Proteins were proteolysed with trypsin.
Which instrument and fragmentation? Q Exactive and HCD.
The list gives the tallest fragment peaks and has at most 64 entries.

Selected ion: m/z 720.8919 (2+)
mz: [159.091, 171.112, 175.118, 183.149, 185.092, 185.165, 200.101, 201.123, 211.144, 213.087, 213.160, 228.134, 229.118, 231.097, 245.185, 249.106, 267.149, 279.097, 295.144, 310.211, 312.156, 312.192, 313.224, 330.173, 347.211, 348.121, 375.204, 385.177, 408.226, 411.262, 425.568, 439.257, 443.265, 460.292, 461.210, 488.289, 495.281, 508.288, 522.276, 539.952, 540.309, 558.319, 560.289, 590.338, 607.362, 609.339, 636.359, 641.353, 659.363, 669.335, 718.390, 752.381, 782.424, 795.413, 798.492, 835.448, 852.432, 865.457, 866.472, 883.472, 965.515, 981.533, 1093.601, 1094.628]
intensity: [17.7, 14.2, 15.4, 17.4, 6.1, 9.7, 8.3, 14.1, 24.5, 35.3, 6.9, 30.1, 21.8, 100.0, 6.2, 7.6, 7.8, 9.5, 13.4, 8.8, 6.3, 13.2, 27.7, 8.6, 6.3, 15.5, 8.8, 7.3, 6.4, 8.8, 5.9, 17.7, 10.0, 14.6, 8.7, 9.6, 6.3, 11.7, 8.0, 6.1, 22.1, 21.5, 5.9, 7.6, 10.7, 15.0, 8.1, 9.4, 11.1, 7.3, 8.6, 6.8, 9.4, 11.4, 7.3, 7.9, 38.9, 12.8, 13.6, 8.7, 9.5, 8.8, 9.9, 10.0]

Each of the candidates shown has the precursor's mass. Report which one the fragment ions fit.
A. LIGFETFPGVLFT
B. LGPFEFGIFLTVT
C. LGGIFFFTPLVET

C. Matches (b and y ions) = 0 for A, 1 for B and 9 for C.

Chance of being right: 0.99
Marked peaks: {"y2-H2O": 231.097, "b3": 228.134, "y5-H2O": 540.309, "y5": 558.319, "internal PLVE": 439.257, "a5": 460.292, "b2": 171.112, "internal TPL": 312.192, "b8-H2O": 865.457, "y6": 659.363, "b10": 1093.601, "b5": 488.289, "b7": 782.424, "y6-H2O": 641.353, "internal GGIF": 375.204, "internal PLV": 310.211, "internal TPLV": 411.262, "b8": 883.472, "y2": 249.106, "internal IFF": 408.226}